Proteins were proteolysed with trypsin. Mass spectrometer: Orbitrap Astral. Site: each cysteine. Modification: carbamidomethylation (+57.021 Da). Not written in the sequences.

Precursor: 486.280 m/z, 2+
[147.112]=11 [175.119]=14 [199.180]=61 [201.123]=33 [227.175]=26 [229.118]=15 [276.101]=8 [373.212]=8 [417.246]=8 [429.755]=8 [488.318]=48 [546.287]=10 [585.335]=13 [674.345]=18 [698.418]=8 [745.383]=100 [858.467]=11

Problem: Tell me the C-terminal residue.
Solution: R (arginine).

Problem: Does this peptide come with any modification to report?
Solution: No, none to report.

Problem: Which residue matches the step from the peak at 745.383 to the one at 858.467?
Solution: That is a gap of 113.084, so it matches leucine or isoleucine (L/I) (residue mass 113.084).

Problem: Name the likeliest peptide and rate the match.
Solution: LLAQEIER (very strong, 99%)

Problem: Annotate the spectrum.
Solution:
  175.12 y1
  199.18 a2
  227.18 b2
  417.25 y3
  546.29 y4
  674.35 y5
  745.38 y6
  858.47 y7

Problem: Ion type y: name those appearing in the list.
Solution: y1, y3, y4, y5, y6 and y7.

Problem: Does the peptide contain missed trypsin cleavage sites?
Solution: None were missed.

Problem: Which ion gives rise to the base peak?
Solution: Peak at m/z 745.383, assigned y6: the last 6 residues (AQEIER), charge 1+.